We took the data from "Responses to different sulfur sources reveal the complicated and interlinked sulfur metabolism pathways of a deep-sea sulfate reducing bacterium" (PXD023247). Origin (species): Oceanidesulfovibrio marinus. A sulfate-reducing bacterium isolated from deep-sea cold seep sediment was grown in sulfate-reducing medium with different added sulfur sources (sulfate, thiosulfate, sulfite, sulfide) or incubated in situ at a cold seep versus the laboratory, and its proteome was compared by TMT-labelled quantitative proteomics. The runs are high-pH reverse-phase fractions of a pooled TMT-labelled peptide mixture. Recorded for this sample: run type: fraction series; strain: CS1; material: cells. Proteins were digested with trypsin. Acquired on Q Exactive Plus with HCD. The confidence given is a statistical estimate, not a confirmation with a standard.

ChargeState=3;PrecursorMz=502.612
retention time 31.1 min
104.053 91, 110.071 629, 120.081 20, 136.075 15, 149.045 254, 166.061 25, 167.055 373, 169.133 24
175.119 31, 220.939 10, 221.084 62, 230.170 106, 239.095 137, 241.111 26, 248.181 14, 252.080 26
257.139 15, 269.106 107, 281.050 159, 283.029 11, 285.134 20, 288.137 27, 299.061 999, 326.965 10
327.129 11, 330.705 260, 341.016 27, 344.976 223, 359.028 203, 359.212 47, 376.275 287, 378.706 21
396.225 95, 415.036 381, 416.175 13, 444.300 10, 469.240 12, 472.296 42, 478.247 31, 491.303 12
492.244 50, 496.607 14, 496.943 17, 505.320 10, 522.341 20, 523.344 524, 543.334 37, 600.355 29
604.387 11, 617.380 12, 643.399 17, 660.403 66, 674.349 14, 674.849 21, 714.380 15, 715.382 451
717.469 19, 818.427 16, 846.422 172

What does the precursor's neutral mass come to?
That works out to 1504.814 Da: (m/z − 1.00728) × 3.

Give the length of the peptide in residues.
A total of 9 residues.

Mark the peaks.
104.053: immonium M | 110.071: immonium H | 120.081: immonium F | 230.170: tag ion | 241.111: int(MH-CO) | 257.139: int(HF-CO) | 269.106: int(MH) | 285.134: int(HF) | 330.705: y3++ | 359.212: b1 | 376.275: y1 | 396.225: y4++ | 416.175: int(MHF) | 444.300: a2 | 472.296: b2 | 492.244: b7++ | 496.607: prec-H2O+++ | 496.943: prec-H2O+++ 13C | 523.344: y2 | 543.334: b3 | 600.355: b4 | 660.403: y3 | 715.382: b5 | 818.427: a6 | 846.422: b6

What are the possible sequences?
(tmt)-ELAGDMHFK(tmt) [very high]